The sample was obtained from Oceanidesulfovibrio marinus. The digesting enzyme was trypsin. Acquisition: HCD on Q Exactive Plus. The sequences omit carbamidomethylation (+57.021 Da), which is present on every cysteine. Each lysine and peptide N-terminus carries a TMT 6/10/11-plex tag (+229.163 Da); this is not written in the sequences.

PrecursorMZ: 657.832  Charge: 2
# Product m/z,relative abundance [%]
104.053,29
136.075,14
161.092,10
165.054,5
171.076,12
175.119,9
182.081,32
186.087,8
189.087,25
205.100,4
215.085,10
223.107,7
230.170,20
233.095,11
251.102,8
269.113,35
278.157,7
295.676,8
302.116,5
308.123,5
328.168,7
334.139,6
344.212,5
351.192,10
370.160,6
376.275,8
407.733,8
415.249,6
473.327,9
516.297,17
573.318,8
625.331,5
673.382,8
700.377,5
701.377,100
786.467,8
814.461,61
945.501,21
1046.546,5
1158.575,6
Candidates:
#1 NATGQIMTSY | 99%
Cleavages seen: 9 of 9
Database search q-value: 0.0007
Termini: one end was not made by the enzyme
Stretches of unproven order: none
Peak identities:
182.08  y(1) +Y
269.11  y(2) +S
370.16  y(3) +T
344.21  b(1) +N
415.25  b(2) +A
516.30  b(3) +T
573.32  b(4) +G
701.38  b(5) +Q
814.46  b(6) +I
945.50  b(7) +M
1046.55  b(8) +T
251.10  y(2)-18
673.38  a(5)
786.47  a(6)
161.09  internal-TS-28
171.08  internal-TS-18
186.09  internal-GQ
189.09  internal-TS
205.10  internal-MT-28
215.09  internal-MT-18
233.10  internal-MT
104.05  immonium M
136.08  immonium Y
230.17  cleaved tag